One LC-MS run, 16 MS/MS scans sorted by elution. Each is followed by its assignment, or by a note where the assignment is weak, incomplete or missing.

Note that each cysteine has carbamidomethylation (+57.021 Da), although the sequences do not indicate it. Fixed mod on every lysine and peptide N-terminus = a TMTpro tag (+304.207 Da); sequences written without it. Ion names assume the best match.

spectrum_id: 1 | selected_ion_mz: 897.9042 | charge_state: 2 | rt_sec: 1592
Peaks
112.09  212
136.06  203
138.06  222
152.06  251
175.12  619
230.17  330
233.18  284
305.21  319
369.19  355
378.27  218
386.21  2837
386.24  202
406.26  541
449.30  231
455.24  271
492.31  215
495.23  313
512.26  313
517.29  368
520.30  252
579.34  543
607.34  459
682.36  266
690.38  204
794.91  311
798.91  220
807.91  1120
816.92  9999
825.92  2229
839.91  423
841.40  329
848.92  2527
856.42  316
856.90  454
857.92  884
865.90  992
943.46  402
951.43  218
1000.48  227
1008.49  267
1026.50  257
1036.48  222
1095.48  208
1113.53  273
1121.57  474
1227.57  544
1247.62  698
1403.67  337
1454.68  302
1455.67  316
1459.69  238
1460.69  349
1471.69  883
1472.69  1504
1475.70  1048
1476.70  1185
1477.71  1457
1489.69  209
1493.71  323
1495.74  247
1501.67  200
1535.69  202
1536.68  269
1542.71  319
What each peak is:
y1 +R	175.12
y3 +PN	386.21
b1 +T	406.26
b2 +N	520.30
b3 +S	607.34
b5 +M(+15.99)S	841.40
y3-NH3	369.19
y4-H3PO4	455.24
y5-H3PO4	512.26
y7-H3PO4	682.36
y9-H3PO4	856.42
y10-H3PO4	943.46
b4-CH4SO	690.38
b8-CH4SO	1008.49
b9-CH4SO	1121.57
a1	378.27
a2	492.31
a3	579.34
precursor-H3PO4 2+	848.92
precursor-CH4SO 2+	865.90
imm(R-NH3)	112.09
tag ion	305.21
Candidates, best first:
1. TNSM(+15.99)SSSGLGS(+79.97)PNR - 99%
Mass error: -0.1 ppm
Intensity explained: 30%
Neutral mass: 1793.794 Da

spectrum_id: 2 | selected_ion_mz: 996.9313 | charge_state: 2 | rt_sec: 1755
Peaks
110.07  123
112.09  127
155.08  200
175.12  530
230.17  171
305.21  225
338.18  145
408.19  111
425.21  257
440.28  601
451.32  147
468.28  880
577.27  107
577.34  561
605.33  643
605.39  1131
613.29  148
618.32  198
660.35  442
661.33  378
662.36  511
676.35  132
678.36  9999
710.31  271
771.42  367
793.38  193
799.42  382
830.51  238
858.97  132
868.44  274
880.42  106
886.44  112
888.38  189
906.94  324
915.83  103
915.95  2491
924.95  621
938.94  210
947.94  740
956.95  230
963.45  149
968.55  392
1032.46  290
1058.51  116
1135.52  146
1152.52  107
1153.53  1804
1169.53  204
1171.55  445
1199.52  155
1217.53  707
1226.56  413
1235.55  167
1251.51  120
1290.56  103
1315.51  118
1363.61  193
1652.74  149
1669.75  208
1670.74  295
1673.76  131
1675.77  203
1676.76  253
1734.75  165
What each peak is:
y1 +R	175.12
y2 +Y	338.18
y3 +S	425.21
y6 +PGV	678.36
y7 +D	793.38
y8 +S	880.42
b1 +Y	468.28
b2 +H	605.33
b3 +G	662.36
b4 +H	799.42
b8	1315.51
y3-NH3	408.19
y6-H2O	660.35
y6-NH3	661.33
y9-CH4SO	963.45
y12-H3PO4	1290.56
b5-H3PO4	868.44
b8-H3PO4	1217.53
b8-CH4SO	1251.51
a1	440.28
a2	577.34
a4	771.42
precursor-H3PO4 2+	947.94
int. PG	155.08
imm(H)	110.07
imm(R-NH3)	112.09
tag ion	305.21
Candidates, best first:
1. YHGHS(+79.97)M(+15.99)SDPGVSYR - 85%
2. YHGHSM(+15.99)S(+79.97)DPGVSYR - 10%
Localization is not certain.
Mass error: -2.1 ppm
Intensity explained: 60%
Neutral mass: 1991.848 Da

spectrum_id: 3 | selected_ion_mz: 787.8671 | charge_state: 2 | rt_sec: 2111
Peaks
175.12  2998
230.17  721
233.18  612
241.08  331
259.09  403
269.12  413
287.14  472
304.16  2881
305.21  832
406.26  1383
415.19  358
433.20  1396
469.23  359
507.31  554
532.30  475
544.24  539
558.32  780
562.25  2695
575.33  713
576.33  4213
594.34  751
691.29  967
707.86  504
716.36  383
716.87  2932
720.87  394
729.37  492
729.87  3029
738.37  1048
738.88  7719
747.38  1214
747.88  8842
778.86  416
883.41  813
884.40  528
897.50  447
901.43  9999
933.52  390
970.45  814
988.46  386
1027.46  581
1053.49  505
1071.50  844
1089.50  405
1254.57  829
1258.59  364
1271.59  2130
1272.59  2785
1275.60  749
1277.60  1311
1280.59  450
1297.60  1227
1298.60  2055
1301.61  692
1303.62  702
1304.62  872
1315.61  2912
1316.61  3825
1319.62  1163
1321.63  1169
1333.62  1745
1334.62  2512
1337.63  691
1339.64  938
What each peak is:
y1 +R	175.12
y2 +E	304.16
y3 +E	433.20
y4 +E	562.25
y5 +E	691.29
y7 +PL	901.43
b1 +T	406.26
b2 +T	507.31
y2-NH3	287.14
y3-H2O	415.19
y4-H2O	544.24
y7-H2O	883.41
y7-NH3	884.40
y8-H3PO4	970.45
y9-H3PO4	1071.50
b3-H3PO4	576.33
precursor-H3PO4 2+	738.88
precursor-H2O 2+	778.86
int. EE-H2O	241.08
int. EE	259.09
int. PLEE	469.23
tag ion	305.21
Candidates, best first:
1. TTS(+79.97)PLEEEER - 99%
Mass error: -0.1 ppm
Intensity explained: 43%
Neutral mass: 1573.720 Da

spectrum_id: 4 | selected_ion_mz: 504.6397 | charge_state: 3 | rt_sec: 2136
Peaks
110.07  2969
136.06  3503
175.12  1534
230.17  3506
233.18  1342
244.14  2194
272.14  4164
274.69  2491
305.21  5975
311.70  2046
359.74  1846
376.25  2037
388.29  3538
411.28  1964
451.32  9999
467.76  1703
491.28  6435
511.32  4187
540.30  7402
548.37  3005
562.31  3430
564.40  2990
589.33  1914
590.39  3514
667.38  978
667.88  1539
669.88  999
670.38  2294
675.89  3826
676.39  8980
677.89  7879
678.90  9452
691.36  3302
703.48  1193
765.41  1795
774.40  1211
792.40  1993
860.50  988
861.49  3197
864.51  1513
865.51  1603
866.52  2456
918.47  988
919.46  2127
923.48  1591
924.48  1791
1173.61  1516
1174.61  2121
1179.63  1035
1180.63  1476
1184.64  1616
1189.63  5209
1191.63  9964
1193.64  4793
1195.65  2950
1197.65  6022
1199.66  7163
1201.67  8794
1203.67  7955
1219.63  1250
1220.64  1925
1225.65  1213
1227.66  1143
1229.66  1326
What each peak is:
y1 +K	451.32
y4 2+ +TLR	411.28
y6 2+ +AE	511.32
b1 +A	376.25
b2 +D	491.28
b3 +A	562.31
b4 +E	691.36
b5 +T	792.40
y2-NH3	590.39
y3-NH3	703.48
b5-H2O	774.40
tag ion	305.21
Candidates, best first:
1. ADAETLRK - 99%
Mass error: +0.6 ppm
Intensity explained: 21%
Neutral mass: 1510.897 Da

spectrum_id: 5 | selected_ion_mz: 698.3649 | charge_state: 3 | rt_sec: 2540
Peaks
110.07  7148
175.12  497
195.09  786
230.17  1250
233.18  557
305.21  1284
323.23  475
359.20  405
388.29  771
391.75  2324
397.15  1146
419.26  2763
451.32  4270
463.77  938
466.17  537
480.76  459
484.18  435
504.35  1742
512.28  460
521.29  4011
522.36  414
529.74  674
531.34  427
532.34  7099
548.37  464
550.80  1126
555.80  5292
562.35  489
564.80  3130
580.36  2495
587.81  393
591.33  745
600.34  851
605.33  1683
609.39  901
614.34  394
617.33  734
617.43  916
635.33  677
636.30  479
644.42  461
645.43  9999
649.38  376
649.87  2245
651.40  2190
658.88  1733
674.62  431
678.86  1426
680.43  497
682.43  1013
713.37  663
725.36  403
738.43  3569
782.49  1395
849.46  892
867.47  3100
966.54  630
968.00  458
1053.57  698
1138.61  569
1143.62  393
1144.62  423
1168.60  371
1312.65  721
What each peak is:
y1 +K	451.32
y2 +A	522.36
y3 +S	609.39
y4 +A	680.43
b6 2+	529.74
b8 2+ +VN	636.30
y2-H2O	504.35
b6-H3PO4 2+	480.76
tag ion	305.21
Candidates, best first:
1. SRS(+79.97)DIDVNAAASAK - 75%
2. S(+79.97)RSDIDVNAAASAK - 15%
Localization is not certain.
Neutral mass: 2092.073 Da

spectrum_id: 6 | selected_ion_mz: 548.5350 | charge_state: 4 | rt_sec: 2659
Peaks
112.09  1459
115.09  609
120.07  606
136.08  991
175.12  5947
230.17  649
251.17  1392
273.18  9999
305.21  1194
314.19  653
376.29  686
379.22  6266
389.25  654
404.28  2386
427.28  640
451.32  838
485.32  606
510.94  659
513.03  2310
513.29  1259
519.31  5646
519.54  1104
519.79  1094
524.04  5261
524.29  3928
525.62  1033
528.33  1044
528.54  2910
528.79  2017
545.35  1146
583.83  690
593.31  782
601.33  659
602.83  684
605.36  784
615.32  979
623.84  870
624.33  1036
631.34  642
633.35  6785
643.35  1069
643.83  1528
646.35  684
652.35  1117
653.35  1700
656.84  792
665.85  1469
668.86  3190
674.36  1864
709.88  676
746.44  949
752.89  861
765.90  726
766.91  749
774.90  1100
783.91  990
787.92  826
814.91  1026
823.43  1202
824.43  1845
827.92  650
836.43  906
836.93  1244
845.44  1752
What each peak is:
y1 +R	175.12
y4 +TLR	545.35
y4 2+	273.18
y6 2+ +PD	379.22
b1 +V	404.28
b2 +D	519.31
b3 +N	633.35
b4 +L	746.44
b7 2+ +TYR	583.83
y2-NH3	314.19
y3-NH3	427.28
y4-NH3	528.33
y5-NH3	643.35
y10-H3PO4 2+	623.84
y11-H3PO4 2+	674.36
y13-H3PO4 2+	787.92
y14-H3PO4 2+	845.44
b9-H3PO4 2+	668.86
b11-H3PO4 2+	774.90
a1	376.29
a3	605.36
precursor-H3PO4 4+	524.04
imm(R-NH3)	112.09
imm(Y)	136.08
tag ion	305.21
precursor-H3PO4 4+ isotope	524.29
Candidates, best first:
1. VDNLTYRTS(+79.97)PDTLRR - 90%
2. VDNLTYRT(+79.97)SPDTLRR - 5%
Localization is not certain.
Mass error: -0.5 ppm
Intensity explained: 62%
Neutral mass: 2190.111 Da

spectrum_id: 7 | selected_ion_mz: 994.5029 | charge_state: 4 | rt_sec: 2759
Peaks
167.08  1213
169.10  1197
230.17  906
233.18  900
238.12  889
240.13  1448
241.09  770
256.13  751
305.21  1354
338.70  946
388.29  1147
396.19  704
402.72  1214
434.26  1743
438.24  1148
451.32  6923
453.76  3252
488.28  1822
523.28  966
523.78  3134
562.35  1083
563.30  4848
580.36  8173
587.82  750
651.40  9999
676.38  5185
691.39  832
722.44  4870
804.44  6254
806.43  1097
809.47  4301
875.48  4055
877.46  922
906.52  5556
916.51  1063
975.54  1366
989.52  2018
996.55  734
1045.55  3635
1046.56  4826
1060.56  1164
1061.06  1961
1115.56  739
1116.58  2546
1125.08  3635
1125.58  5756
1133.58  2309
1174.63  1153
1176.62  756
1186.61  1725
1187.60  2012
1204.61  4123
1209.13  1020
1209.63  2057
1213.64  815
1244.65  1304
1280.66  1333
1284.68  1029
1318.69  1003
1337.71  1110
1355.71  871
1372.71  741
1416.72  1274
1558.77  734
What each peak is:
y1 +K	451.32
y2 +E	580.36
y3 +A	651.40
y4 +A	722.44
y5 +S	809.47
y6 +P	906.52
y6 2+	453.76
b1 +E	434.26
b2 +E	563.30
b3 +L	676.38
b4 +Q	804.44
b5 +A	875.48
b6 +N	989.52
b8 +GS	1133.58
b9 +A	1204.61
b11 +PA	1372.71
b13 +AD	1558.77
b15 2+ +KE	1060.56
b16 2+ +E	1125.08
b18 2+ +PA	1209.13
b19 2+ +A	1244.65
y2-H2O	562.35
y7-H3PO4	975.54
y7-H3PO4 2+	488.28
y10-H3PO4	1174.63
y10-H3PO4 2+	587.82
y12-H3PO4	1318.69
b8-H2O	1115.56
b9-H2O	1186.61
b16-NH3 2+	1116.58
a9	1176.62
int. AP	169.10
int. SAP-H2O	238.12
int. APA	240.13
int. SAP	256.13
int. KEE	691.39
int. PAADKE	916.51
tag ion	305.21
b15 2+ isotope	1061.06
b16 2+ isotope	1125.58
b9-H2O isotope	1187.60
b18 2+ isotope	1209.63
Candidates, best first:
1. EELQANGSAPAADKEEPAAAGSGAAS(+79.97)PSAAEK - 99%
Mass error: +2.4 ppm
Intensity explained: 79%
Neutral mass: 3973.982 Da

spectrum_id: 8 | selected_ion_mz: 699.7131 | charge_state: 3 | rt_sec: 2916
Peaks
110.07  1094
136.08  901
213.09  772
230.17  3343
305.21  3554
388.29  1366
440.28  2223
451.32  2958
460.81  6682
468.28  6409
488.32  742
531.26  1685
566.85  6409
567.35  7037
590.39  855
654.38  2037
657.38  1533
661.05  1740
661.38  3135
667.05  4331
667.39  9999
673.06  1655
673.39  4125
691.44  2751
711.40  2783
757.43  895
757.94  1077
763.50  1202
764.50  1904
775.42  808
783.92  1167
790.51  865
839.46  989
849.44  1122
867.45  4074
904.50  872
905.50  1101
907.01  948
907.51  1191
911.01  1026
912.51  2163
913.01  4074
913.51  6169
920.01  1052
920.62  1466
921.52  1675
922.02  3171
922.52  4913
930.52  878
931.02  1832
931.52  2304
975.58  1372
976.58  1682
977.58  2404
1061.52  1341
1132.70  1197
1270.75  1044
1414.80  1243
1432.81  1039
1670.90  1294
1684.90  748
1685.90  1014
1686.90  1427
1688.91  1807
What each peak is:
y1 +K	451.32
y5	920.62
y5 2+	460.81
y7 +PD	1132.70
y7 2+	566.85
b1 +Y	468.28
b2 +V	567.35
b3 +S	654.38
b4 +G	711.40
y2-NH3	590.39
y3-NH3	691.44
y4-NH3	790.51
y10-H3PO4 2+	673.39
y11-H3PO4	1432.81
b6-H3PO4	867.45
a1	440.28
precursor-H3PO4 3+	667.05
imm(Y)	136.08
tag ion	305.21
precursor-H3PO4 3+ isotope	667.39
Candidates, best first:
1. YVSGSS(+79.97)PDLVTRK - 85%
2. YVSGS(+79.97)SPDLVTRK - 10%
Localization is not certain.
Mass error: +0.5 ppm
Intensity explained: 49%
Neutral mass: 2096.117 Da

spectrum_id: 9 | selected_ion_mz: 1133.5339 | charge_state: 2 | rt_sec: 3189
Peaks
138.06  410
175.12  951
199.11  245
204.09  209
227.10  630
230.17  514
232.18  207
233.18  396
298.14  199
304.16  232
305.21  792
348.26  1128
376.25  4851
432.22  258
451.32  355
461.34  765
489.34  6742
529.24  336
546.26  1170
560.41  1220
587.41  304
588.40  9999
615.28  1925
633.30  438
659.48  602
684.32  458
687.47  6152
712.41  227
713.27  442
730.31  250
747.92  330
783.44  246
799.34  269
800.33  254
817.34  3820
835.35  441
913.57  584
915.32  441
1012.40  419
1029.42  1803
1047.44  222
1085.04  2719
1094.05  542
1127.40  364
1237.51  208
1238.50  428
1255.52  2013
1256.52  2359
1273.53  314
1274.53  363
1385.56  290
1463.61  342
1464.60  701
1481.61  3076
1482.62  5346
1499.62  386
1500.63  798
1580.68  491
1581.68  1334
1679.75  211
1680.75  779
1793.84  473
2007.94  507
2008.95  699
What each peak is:
y1 +R	175.12
y2 +E	304.16
y3 +Q	432.22
y4 +N	546.26
y5 +S(+79.97)	713.27
y7 +SD	915.32
y9 +PD	1127.40
b1 +A	376.25
b2 +L	489.34
b3 +V	588.40
b4 +V	687.47
b6 +PE	913.57
y4-NH3	529.24
y5-H3PO4	615.28
y6-H3PO4	730.31
y7-H3PO4	817.34
y9-H3PO4	1029.42
y11-H3PO4	1255.52
y13-H3PO4	1481.61
y14-H3PO4	1580.68
y15-H3PO4	1679.75
a1	348.26
a2	461.34
a3	560.41
a4	659.48
int. PE-CO	199.11
int. PE	227.10
tag ion	305.21
y11-H3PO4 isotope	1256.52
y13-H3PO4 isotope	1482.62
Candidates, best first:
1. ALVVPEPEPDSDS(+79.97)NQER - 95%
Mass error: +2.0 ppm
Intensity explained: 78%
Neutral mass: 2265.053 Da

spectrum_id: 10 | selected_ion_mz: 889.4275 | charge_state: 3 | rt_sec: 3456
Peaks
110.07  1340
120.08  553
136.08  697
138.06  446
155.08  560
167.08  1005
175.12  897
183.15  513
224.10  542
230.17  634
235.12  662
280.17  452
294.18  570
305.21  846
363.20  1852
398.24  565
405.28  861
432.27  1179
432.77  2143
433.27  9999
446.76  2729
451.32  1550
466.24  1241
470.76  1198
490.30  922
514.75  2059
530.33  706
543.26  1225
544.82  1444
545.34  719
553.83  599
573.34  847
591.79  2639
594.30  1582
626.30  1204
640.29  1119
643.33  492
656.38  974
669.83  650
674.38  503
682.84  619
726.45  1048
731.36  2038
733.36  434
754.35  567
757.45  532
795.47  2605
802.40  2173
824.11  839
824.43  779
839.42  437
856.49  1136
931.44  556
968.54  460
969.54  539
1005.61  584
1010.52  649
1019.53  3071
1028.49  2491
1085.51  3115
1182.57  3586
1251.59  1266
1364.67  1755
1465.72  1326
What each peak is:
y1 +R	175.12
y4 +GFS	466.24
y5 +Q	594.30
y6 +H	731.36
y7 +A	802.40
y8 +E	931.44
y9 +P	1028.49
y9 2+	514.75
y10 +G	1085.51
y10 2+	543.26
y11 +P	1182.57
y11 2+	591.79
b1 +Q	433.27
b2 +P	530.33
b4 +PV	726.45
y12-H3PO4	1251.59
y12-H3PO4 2+	626.30
y13-H3PO4	1364.67
y13-H3PO4 2+	682.84
y14-H3PO4	1465.72
y14-H3PO4 2+	733.36
b5-H3PO4	795.47
b7-H3PO4	1005.61
a1	405.28
int. PG	155.08
int. PPV	294.18
imm(H)	110.07
imm(F)	120.08
tag ion	305.21
Candidates, best first:
1. QPPVS(+79.97)PLTLS(+79.97)PGPEAHQGFSR - 99%
Mass error: -0.8 ppm
Intensity explained: 60%
Neutral mass: 2665.261 Da

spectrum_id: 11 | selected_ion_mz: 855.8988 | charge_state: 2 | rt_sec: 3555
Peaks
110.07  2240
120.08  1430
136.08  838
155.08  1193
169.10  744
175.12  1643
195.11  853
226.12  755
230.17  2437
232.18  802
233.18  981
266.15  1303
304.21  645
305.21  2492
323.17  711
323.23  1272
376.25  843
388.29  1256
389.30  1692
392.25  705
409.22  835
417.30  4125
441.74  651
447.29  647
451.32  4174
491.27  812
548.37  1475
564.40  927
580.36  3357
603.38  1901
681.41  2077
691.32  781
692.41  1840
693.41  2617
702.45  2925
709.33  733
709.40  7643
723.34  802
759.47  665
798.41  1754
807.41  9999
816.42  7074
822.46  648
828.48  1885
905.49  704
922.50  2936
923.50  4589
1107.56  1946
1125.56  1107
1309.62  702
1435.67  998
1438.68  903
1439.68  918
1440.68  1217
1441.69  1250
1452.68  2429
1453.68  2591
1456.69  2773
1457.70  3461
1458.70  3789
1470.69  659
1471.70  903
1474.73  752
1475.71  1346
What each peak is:
y1 +R	175.12
y3 +FS	409.22
y6 +GLL	692.41
y8 +TE	922.50
b1 +S	392.25
b4-H3PO4	691.32
imm(F)	120.08
tag ion	305.21
Candidates, best first:
1. SDS(+79.97)DTEGLLFSR - 85%
Mass error: -0.2 ppm
Intensity explained: 10%
Neutral mass: 1709.783 Da

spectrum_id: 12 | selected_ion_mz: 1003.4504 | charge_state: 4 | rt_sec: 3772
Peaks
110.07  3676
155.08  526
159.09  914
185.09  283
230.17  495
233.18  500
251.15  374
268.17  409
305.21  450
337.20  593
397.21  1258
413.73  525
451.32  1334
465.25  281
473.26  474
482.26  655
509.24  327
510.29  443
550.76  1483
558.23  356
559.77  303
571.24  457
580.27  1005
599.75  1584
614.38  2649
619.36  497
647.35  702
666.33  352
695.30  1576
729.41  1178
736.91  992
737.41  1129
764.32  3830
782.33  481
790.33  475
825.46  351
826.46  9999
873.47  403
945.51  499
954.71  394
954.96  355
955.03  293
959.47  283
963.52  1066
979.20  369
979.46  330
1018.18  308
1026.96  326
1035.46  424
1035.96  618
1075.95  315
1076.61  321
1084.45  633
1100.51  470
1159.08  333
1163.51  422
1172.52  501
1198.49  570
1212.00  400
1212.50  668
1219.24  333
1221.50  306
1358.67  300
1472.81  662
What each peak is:
y1 +K	451.32
y2 +Y	614.38
y3 +D	729.41
y4 +P	826.46
y4 2+	413.73
y5 +H	963.52
y5 2+	482.26
y6 +L	1076.61
y10	1472.81
y10 2+	736.91
y12 2+ +WS	873.47
b1 +C	465.25
b2 +D	580.27
b3 +D	695.30
b6 2+ +S(+79.97)PR	558.23
y5-H2O	945.51
y5-H2O 2+	473.26
b4-H3PO4	764.32
b6-H3PO4 2+	509.24
b7-H3PO4	1198.49
b7-H3PO4 2+	599.75
b17-H3PO4 2+	1084.45
int. PG	155.08
int. PS	185.09
int. LH	251.15
int. PGL	268.17
int. PGLE	397.21
int. PGLEL	510.29
int. PSAEAD	571.24
int. PGLELH	647.35
imm(H)	110.07
imm(W)	159.09
tag ion	305.21
y10 2+ isotope	737.41
Candidates, best first:
1. CDDS(+79.97)PRT(+79.97)PSNTPSAEADWSPGLELHPDYK - 85%
2. CDDS(+79.97)PRTPSNT(+79.97)PSAEADWSPGLELHPDYK - 5%
Localization is not certain.
Mass error: -0.1 ppm
Intensity explained: 76%
Neutral mass: 4009.772 Da

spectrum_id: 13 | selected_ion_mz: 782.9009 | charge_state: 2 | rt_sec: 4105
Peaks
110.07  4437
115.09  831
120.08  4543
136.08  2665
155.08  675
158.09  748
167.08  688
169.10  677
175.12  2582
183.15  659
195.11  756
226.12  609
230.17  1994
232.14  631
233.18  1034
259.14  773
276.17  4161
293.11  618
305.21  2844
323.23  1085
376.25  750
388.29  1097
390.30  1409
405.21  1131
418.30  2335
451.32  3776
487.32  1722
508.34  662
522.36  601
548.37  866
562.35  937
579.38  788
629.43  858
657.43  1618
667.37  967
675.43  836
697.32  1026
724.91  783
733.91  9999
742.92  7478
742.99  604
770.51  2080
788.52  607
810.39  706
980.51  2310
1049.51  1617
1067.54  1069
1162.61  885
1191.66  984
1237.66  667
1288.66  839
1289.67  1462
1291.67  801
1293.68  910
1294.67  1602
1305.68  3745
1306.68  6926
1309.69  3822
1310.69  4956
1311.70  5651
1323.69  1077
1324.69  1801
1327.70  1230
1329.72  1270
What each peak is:
y1 +R	175.12
y2 +T	276.17
y3 +E	405.21
y5 +YE	697.32
y6 +I	810.39
y8 +GL	980.51
b1 +I	418.30
y1-NH3	158.09
y2-NH3	259.14
b2-H3PO4	487.32
b4-H3PO4	657.43
b5-H3PO4	770.51
b8-H3PO4	1191.66
a1	390.30
precursor-H3PO4 2+	733.91
imm(Y)	136.08
tag ion	305.21
Candidates, best first:
1. IS(+79.97)GLIYEETR - 99%
Mass error: +0.1 ppm
Intensity explained: 33%
Neutral mass: 1563.787 Da

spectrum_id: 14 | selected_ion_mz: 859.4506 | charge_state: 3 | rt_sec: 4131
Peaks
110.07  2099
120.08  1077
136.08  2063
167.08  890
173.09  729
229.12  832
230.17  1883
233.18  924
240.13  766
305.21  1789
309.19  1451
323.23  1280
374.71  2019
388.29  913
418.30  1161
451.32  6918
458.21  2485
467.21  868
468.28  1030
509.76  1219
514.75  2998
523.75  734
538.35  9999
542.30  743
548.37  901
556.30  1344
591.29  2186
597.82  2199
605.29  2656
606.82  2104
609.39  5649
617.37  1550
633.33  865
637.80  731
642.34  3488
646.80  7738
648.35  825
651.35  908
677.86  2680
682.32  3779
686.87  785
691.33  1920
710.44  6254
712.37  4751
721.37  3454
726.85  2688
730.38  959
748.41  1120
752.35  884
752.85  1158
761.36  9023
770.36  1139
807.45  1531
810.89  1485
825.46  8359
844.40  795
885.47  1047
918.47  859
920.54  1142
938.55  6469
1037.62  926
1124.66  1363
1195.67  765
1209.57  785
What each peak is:
y1 +K	451.32
y2 +S	538.35
y3 +A	609.39
y4 +T	710.44
y5 +D	825.46
y6 +I	938.55
y7 +V	1037.62
y8 +S	1124.66
b5 2+	467.21
b6 2+ +L	523.75
b7 +Y	1209.57
b7 2+	605.29
b9 2+ +TA	691.33
b10 2+ +A	726.85
b11 2+ +S	770.36
y5-H2O	807.45
y6-H2O	920.54
b3-H3PO4	617.37
b3-H3PO4 2+	309.19
b4-H3PO4	748.41
b4-H3PO4 2+	374.71
b5-H2O 2+	458.21
b6-H2O 2+	514.75
b7-H3PO4 2+	556.30
b8-H3PO4 2+	606.82
b8-H2O 2+	646.80
b9-H3PO4 2+	642.34
b9-H2O 2+	682.32
b10-H3PO4 2+	677.86
b11-H3PO4 2+	721.37
b11-H2O 2+	761.36
b12-H2O 2+	810.89
int. TA	173.09
int. ID	229.12
imm(Y)	136.08
tag ion	305.21
Candidates, best first:
1. RSS(+79.97)MSLYTAASVIDTASK - 60%
2. RS(+79.97)SMSLYTAASVIDTASK - 35%
Localization is not certain.
Neutral mass: 2575.330 Da

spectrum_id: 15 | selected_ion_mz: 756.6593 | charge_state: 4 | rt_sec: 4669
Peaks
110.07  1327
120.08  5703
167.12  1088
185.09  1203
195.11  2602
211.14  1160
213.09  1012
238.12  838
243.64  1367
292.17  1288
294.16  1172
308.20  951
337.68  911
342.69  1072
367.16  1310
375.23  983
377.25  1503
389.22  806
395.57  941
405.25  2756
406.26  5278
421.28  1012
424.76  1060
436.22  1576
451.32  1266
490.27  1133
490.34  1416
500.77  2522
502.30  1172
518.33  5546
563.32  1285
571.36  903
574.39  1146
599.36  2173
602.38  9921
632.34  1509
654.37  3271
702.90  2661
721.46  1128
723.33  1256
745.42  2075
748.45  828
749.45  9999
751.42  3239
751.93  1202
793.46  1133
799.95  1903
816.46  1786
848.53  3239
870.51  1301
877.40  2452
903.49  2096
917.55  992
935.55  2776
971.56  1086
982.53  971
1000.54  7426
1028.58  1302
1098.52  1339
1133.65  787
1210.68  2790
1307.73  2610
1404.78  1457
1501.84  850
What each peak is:
y5	563.32
y10	1098.52
b1 +T	406.26
b3 +PV	602.38
b4 +F	749.45
b5 +V	848.53
b6 +S	935.55
b8 +PT	1133.65
y6-H3PO4	632.34
y7-H3PO4	745.42
y8-H3PO4	816.46
y9-H3PO4	903.49
y10-H3PO4	1000.54
y10-H3PO4 2+	500.77
y12-H3PO4	1210.68
y13-H3PO4	1307.73
y13-H3PO4 2+	654.37
y14-H3PO4	1404.78
y14-H3PO4 2+	702.90
y15-H3PO4	1501.84
y15-H3PO4 2+	751.42
y16-H3PO4 2+	799.95
b6-H2O	917.55
a3	574.39
a4	721.46
int. PP-CO	167.12
int. SP	185.09
int. PP	195.11
int. PL	211.14
int. PPP	292.17
int. PPL	308.20
int. PPPP	389.22
int. PPPL	405.25
int. PTPPP	490.27
int. PPPPL	502.30
int. PPPPPL	599.36
imm(F)	120.08
Candidates, best first:
1. TPVFVSPTPPPPPPPLPSALS(+79.97)TSSLR - 90%
Mass error: -0.8 ppm
Intensity explained: 72%
Neutral mass: 3022.608 Da

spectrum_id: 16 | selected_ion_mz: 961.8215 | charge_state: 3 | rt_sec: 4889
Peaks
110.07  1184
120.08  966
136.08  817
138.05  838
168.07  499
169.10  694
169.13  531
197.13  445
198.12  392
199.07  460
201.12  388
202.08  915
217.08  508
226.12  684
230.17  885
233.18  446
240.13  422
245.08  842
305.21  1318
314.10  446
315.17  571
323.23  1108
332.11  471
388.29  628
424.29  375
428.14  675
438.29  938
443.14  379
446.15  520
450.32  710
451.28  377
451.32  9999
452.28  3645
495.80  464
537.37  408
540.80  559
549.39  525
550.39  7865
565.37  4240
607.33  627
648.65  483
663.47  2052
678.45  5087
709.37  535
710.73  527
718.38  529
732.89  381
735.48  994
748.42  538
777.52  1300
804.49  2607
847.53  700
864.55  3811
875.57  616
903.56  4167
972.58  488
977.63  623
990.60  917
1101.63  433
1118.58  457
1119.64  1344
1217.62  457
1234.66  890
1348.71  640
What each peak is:
y1 +K	451.32
y2 +V	550.39
y3 +L	663.47
y4 +N	777.52
y5 +S	864.55
y6 +I	977.63
b1 +F	452.28
b2 +I	565.37
b3 +I	678.45
b4 +G	735.48
b8	1217.62
y5-NH3	847.53
b5-H3PO4	804.49
b6-H3PO4	903.56
b7-H3PO4	990.60
b8-H3PO4	1119.64
b9-H3PO4	1234.66
b10-H3PO4	1348.71
a1	424.29
a2	537.37
int. SE-H2O	199.07
int. IS	201.12
int. NS	202.08
int. SE	217.08
int. ED	245.08
int. SED-H2O	314.10
int. ISN	315.17
int. SED	332.11
int. SEDN	446.15
imm(F)	120.08
tag ion	305.21
Candidates, best first:
1. FIIGS(+79.97)VSEDNSEDEISNLVK - 95%
Mass error: -0.7 ppm
Intensity explained: 75%
Neutral mass: 2882.443 Da

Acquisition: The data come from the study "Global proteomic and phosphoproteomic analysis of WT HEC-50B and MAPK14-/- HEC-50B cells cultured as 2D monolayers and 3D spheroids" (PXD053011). The sample analysed here came from Homo sapiens. Conditions of this sample: strain: HEC-50B; material: cells; time: 12 days culture; extract: phosphopeptides (Fe-NTA enrichment); mixed conditions: wild type and MAPK14 knockout, 2D monolayer and 3D spheroid; fraction: 2. The peptides result from digestion with trypsin. The fragmentation method was HCD, and the measurements were made on Orbitrap Exploris 480.